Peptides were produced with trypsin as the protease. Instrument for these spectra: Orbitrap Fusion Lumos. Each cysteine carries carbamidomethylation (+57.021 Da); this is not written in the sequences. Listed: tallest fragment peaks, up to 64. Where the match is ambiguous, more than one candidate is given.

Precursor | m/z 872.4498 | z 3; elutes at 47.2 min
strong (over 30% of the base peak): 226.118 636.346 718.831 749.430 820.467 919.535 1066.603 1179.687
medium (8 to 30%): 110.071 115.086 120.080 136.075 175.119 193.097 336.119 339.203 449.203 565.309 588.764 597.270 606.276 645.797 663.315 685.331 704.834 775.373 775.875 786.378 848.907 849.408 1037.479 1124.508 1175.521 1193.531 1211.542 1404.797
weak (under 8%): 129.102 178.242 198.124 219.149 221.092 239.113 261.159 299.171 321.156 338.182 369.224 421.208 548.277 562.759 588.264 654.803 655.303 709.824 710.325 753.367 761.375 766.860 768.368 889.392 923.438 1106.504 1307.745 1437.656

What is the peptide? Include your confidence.
GYDIVHTHNSSPQLFVAIANLYR
Conf.: very strong, 99%

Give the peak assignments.
imm. H = 110.071, imm. F = 120.080, imm. Y = 136.075, y1 = 175.119, a2 = 193.097, internal-PQ-CO = 198.124, b2 = 221.092, internal-PQ = 226.118, internal-HT = 239.113, internal-LF = 261.159, internal-IAN = 299.171, y2-NH3 = 321.156, b3 = 336.119, y2 = 338.182, internal-PQL = 339.203, a4 = 421.208, b4 = 449.203, b10^2+ = 562.759, y4 = 565.309, b11-H2O^2+ = 597.270, b11^2+ = 606.276, y5 = 636.346, b12-H2O^2+ = 645.797, b12^2+ = 654.803, b12^2+ M+1 = 655.303, b6 = 685.331, b13-H2O^2+ = 709.824, b13-H2O^2+ M+1 = 710.325, b13^2+ = 718.831, y6 = 749.430, b14-NH3^2+ = 766.860, b7-H2O = 768.368, b14^2+ = 775.373, b14^2+ M+1 = 775.875, b7 = 786.378, y7 = 820.467, b15^2+ = 848.907, b15^2+ M+1 = 849.408, y8 = 919.535, b8 = 923.438, b9 = 1037.479, y9 = 1066.603, b10-H2O = 1106.504, b10 = 1124.508, y10 = 1179.687, b11-H2O = 1193.531, b11 = 1211.542, y11 = 1307.745, y12 = 1404.797

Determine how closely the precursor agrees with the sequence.
Theoretical m/z 872.4503; mass error -0.6 ppm.